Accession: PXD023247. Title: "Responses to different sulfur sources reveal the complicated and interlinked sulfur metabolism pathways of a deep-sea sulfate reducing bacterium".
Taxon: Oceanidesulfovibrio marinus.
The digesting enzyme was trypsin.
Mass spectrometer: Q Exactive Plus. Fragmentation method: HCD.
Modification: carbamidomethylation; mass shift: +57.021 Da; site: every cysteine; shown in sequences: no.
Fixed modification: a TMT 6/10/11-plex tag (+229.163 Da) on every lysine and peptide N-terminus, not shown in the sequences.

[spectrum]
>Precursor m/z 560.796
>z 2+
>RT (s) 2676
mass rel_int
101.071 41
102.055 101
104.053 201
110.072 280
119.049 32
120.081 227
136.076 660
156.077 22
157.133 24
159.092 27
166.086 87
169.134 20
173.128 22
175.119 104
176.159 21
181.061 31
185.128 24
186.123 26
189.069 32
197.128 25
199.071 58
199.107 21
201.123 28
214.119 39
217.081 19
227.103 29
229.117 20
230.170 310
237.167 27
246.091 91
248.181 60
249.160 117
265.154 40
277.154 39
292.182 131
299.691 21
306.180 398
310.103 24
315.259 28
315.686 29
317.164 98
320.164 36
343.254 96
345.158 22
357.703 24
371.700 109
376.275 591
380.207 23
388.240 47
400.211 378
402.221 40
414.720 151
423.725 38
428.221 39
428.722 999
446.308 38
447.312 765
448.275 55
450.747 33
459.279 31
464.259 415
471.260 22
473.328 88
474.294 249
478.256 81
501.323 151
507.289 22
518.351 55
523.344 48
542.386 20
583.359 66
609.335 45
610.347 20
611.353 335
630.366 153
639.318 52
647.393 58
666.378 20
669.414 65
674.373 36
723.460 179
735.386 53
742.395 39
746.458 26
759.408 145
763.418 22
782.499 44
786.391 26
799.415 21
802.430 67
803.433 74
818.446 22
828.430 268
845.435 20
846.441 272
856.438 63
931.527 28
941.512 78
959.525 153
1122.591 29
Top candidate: LMHMGGVF
Match confidence: 99%
Formula: C48[13C]4H82N11[15N]O11S2 | Theoretical neutral mass: 1119.5772 Da | Backbone bonds with an ion: 7 of 7 | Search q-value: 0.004 | Organism: Oceanidesulfovibrio marinus | Cleavage: one end was not made by the enzyme | Stretches of unproven order: none
Peak annotations: 428.722 b6²⁺; 400.211 b5²⁺; 611.353 b3; 230.170 tag ion; 110.072 immonium H; 474.294 b2; 120.081 immonium F; 104.053 immonium M; 371.700 b4²⁺; 343.254 b1; 246.091 int(MGG); 166.086 y1; 478.256 b7²⁺; 583.359 a3; 856.438 b6; 265.154 y2; 742.395 b4; 214.119 int(GGV); 315.259 a1; 345.158 int(MGGV); 799.415 b5